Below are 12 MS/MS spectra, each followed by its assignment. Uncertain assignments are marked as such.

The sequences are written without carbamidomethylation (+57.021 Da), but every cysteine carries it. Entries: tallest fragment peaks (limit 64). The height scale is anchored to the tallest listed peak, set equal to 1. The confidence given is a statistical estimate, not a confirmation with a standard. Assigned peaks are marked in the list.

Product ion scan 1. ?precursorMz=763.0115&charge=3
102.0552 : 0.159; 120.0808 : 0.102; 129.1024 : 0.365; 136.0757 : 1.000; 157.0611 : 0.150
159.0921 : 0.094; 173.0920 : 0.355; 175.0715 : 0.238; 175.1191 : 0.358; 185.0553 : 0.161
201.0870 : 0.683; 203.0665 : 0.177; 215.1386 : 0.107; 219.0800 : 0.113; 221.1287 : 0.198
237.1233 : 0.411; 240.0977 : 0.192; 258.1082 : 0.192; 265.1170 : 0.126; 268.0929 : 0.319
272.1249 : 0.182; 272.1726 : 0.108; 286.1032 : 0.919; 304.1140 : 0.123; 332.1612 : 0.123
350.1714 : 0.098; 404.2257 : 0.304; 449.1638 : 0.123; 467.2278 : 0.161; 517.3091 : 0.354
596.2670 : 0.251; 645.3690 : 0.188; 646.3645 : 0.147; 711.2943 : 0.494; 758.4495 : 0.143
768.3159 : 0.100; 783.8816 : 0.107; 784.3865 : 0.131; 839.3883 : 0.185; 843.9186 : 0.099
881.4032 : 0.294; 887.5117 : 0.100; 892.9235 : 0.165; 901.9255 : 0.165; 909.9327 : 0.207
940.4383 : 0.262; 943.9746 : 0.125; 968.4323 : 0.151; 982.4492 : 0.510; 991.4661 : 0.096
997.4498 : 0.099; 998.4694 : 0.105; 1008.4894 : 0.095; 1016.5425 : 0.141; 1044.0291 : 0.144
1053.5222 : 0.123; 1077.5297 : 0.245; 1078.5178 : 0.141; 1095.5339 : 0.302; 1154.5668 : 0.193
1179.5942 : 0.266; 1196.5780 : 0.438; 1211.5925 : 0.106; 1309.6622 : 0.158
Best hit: not identified

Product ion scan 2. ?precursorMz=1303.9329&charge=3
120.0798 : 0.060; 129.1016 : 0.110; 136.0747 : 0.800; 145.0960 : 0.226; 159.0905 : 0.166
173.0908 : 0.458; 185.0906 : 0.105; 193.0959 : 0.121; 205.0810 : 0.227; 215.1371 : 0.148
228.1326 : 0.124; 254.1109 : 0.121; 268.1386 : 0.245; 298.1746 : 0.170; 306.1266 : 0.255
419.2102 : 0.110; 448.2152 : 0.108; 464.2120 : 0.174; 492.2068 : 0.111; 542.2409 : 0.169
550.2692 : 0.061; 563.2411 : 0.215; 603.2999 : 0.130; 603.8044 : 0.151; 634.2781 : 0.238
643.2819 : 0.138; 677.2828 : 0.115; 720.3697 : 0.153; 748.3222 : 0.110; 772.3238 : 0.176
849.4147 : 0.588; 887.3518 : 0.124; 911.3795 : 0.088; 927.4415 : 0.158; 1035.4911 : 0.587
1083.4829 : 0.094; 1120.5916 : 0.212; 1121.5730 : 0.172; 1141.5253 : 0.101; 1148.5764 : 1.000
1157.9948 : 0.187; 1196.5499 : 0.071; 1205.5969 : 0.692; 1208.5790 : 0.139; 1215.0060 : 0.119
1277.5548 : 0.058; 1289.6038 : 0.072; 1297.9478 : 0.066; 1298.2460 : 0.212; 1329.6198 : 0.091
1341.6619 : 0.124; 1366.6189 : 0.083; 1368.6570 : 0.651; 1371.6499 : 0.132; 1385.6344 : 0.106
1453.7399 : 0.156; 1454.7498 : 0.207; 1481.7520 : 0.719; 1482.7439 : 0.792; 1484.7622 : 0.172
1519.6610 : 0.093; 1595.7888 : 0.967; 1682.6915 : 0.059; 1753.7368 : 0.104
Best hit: unidentified

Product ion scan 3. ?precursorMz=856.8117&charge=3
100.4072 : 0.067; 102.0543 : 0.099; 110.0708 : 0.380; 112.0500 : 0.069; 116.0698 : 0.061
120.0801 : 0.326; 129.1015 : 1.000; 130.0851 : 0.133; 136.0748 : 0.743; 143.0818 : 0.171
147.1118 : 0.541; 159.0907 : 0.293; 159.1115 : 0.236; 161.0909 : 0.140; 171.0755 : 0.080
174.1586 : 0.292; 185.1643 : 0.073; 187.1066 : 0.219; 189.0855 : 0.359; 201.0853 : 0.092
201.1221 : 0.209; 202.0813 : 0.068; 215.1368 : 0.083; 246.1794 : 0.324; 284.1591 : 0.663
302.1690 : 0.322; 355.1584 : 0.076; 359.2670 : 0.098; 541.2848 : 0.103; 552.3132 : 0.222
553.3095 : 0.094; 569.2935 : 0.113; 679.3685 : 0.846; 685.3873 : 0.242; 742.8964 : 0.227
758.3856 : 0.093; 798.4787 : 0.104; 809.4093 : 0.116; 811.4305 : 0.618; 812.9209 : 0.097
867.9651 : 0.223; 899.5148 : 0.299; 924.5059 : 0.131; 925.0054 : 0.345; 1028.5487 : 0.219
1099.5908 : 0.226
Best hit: no confident match

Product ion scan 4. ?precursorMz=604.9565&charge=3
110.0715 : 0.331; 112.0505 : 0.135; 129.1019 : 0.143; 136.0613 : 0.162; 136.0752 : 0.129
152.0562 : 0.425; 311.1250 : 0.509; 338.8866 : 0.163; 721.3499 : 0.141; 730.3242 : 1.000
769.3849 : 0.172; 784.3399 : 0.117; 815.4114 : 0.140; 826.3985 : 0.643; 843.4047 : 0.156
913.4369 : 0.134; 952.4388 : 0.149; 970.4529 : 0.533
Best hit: no confident match

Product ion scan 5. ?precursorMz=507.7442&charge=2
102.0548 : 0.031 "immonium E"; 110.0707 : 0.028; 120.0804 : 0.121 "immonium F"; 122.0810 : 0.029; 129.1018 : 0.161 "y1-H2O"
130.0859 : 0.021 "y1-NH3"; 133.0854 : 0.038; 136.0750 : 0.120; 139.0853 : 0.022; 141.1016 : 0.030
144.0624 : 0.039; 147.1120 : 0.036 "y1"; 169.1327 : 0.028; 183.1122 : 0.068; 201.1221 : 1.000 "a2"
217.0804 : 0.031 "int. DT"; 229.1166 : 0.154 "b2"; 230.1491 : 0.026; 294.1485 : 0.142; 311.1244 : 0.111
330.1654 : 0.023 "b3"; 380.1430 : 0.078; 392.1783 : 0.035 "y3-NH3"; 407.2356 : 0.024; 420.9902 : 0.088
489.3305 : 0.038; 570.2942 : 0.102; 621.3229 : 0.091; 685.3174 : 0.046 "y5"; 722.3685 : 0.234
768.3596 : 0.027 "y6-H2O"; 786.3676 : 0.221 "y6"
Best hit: LDTFEFDK (low, 45%)

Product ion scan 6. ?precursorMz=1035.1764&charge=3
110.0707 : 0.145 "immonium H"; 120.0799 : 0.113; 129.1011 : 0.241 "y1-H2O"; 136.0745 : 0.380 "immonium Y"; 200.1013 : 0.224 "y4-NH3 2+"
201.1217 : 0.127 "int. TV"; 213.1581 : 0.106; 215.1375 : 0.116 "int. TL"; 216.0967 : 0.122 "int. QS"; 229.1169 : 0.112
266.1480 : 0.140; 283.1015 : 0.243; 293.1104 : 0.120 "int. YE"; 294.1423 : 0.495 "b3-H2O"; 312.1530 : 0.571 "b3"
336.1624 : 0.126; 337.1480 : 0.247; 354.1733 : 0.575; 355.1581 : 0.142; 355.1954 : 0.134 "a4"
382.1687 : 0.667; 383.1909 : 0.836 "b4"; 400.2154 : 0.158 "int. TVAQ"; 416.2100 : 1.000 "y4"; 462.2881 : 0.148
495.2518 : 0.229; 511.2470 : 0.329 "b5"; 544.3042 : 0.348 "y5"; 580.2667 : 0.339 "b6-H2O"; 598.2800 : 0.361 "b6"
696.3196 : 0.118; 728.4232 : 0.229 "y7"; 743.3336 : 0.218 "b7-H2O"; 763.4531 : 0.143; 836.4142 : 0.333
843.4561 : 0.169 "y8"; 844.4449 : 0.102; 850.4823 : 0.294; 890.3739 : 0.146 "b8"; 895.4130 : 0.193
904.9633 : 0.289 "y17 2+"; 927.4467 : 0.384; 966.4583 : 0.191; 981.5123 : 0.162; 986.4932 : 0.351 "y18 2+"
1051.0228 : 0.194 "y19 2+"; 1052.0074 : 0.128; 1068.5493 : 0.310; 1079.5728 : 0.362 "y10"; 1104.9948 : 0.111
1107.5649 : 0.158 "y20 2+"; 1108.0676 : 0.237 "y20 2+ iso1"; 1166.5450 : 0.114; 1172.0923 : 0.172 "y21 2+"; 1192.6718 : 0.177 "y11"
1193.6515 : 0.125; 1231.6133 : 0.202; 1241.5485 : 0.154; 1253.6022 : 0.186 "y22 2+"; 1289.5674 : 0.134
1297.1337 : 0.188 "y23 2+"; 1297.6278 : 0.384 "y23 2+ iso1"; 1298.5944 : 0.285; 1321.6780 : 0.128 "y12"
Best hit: (pyro)-QTVAQSYELEYGTDTLEIHVDAIKPGDK (high, 99%)
Chemical formula: C137H211N33O49
Matched intensity: 60%
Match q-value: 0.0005
Residues whose order the peaks leave open: Q1-V3, G12-L16, H19-V20, A22-I23, P25-K28

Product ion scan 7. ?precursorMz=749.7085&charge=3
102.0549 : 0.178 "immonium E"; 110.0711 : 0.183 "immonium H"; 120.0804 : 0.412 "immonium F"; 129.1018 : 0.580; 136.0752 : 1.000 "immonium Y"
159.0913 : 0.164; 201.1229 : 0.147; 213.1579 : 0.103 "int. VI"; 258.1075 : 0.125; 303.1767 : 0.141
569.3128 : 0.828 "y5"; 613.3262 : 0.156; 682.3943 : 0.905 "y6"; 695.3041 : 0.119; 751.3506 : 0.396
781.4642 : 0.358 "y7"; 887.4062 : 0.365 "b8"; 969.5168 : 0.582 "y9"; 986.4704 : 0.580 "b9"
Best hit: M(ox)FIGHGVEVYEGMVIGIHSR (fairly high, 90%)
Chemical formula: C100H155N27O28S2
Matched intensity: 75%
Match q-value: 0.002
Residues whose order the peaks leave open: M1-E8, Y10-E11, G12-M13, G16-R20

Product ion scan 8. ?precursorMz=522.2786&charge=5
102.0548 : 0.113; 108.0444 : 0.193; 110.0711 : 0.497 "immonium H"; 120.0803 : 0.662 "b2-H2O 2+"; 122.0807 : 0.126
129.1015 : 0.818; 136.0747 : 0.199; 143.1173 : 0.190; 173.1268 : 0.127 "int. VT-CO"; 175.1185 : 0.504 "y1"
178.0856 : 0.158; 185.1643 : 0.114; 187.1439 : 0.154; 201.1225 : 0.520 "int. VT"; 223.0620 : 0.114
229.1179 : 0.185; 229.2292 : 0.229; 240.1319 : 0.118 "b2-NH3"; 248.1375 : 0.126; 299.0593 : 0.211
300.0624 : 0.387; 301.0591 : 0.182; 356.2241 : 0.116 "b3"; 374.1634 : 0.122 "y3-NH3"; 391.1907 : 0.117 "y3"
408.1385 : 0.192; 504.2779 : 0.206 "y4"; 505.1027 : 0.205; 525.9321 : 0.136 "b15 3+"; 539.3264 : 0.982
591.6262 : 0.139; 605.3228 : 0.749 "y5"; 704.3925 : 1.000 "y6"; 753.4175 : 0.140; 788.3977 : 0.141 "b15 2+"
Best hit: KQVADGVAHIHASFNNTIVTITDR (fairly high, 90%)
Chemical formula: C113H183N35O36
Matched intensity: 49%
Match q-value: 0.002
Residues whose order the peaks leave open: K1-V3, A4-N15, N16-I18, T22-D23

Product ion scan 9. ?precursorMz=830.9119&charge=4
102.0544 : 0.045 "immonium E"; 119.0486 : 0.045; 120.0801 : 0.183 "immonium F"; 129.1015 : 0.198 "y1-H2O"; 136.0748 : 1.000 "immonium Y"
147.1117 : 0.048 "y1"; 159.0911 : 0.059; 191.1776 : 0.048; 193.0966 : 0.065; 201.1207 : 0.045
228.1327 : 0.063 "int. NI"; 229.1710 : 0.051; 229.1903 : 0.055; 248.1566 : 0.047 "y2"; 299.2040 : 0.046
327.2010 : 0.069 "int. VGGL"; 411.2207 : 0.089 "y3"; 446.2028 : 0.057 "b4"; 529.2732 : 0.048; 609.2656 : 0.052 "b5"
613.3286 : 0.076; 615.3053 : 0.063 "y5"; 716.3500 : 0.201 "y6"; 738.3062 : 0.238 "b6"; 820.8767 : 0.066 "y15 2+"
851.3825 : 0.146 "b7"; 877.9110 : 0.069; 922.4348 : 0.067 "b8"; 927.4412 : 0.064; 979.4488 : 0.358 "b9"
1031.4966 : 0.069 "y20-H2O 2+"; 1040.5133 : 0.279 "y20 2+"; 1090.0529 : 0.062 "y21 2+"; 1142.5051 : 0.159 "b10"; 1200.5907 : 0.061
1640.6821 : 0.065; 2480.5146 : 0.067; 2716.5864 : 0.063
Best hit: M(ox)VAQYEIAGYVGGLVLGTDHSAENITGFYTK (fairly high, 90%)
Chemical formula: C149H226N36O48S
Matched intensity: 79%
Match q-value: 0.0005
Residues whose order the peaks leave open: M1-Q4, G12-L16, G17-I25, G27-F28

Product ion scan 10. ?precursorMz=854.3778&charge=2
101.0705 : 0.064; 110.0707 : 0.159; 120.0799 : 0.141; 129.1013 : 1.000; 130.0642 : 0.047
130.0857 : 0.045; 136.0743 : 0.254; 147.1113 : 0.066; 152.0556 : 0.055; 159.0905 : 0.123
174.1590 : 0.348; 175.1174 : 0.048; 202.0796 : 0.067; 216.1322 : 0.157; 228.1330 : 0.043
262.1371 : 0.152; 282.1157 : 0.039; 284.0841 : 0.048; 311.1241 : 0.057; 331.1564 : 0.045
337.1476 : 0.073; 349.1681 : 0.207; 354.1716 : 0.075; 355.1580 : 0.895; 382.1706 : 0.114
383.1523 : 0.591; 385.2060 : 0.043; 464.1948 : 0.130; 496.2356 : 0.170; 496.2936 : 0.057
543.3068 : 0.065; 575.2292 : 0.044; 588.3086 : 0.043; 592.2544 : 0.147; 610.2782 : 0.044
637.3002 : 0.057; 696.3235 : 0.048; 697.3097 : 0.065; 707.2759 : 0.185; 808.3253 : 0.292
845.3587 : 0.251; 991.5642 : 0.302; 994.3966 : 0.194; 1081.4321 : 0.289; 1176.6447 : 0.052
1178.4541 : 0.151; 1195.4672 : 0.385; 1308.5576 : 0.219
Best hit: no peptide assigned

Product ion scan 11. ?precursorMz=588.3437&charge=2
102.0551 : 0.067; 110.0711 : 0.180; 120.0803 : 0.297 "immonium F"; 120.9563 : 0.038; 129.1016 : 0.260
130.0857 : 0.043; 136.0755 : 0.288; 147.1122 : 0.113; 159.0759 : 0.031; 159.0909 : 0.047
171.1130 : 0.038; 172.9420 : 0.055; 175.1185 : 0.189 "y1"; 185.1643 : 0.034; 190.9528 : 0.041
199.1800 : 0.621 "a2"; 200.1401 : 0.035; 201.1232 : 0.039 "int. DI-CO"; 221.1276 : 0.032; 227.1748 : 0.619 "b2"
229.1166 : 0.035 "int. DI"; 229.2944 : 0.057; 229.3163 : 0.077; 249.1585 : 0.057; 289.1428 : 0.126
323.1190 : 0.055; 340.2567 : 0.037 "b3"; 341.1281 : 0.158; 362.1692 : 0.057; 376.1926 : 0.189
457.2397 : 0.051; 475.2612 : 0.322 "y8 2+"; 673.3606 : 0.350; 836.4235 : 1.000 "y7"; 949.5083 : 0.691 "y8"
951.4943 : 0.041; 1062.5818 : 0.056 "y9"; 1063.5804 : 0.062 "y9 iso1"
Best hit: LILTDIFANR (low, 50%)

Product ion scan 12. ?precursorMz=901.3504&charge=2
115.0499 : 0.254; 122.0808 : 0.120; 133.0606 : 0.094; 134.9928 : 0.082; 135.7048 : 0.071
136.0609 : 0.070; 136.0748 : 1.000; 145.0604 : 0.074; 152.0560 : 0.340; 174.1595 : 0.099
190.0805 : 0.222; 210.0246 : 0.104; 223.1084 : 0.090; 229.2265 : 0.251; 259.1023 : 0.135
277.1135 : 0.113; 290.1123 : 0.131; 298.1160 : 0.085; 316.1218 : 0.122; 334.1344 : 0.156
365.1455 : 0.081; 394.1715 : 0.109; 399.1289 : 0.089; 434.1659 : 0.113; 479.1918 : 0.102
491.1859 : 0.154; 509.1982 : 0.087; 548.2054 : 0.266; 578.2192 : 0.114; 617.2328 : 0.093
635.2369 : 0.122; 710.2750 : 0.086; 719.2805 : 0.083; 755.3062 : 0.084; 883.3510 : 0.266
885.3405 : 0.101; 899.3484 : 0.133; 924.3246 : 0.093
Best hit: not identified

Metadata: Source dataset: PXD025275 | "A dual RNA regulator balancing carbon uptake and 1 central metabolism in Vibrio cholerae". The sample material stems from Vibrio cholerae O1 biovar El Tor str. N16961. Sample details: material: cell lysate immunoprecipitate; genotype: wild type with SPA-tagged vcdP over-expression plasmid; treatment: anti-FLAG pull-down; medium: LB; time: mid-log phase. Proteolysis was carried out with trypsin. Run on Q Exactive Plus, fragmented with HCD.